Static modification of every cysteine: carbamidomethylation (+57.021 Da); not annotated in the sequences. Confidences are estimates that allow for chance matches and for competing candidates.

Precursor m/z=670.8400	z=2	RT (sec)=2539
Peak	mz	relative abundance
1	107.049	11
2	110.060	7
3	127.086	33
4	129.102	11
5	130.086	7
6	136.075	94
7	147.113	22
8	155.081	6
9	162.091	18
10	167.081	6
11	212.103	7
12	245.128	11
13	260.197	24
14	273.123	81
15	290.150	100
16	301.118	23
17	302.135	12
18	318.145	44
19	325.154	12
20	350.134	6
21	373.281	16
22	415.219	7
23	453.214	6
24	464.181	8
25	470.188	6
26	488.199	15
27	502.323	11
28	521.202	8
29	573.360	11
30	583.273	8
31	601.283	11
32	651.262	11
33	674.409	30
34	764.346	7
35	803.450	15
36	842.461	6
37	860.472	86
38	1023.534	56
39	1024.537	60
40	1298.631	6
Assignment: [+26.0157]-QYYGETAEILK
Probability: 0.75
Neutral mass: 1339.665 Da
Ion assignments:
- a2, 290.150
- imm. Y, 136.075
- y8, 860.472
- y9 iso1, 1024.537
- y9, 1023.534
- b2, 318.145
- a1, 127.086
- y6, 674.409
- y2, 260.197
- b2-NH3, 301.118
- y1, 147.113
- y3, 373.281
- y7, 803.450
- int. ETA, 302.135
- y1-H2O, 129.102
- y5, 573.360
- y4, 502.323
- b3-NH3, 464.181
- b4-NH3, 521.202
- int. TAEI, 415.219
- y1-NH3, 130.086
- y8-H2O, 842.461
- int. YGE, 350.134
- b1, 155.081
- a3, 453.214

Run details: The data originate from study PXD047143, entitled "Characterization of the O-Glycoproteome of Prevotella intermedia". Sample organism: Prevotella intermedia ATCC 25611 = DSM 20706. Recorded for this sample: strain: ATCC 25611. The digestion used trypsin. MS instrument: Orbitrap Fusion Lumos | fragmentation: HCD.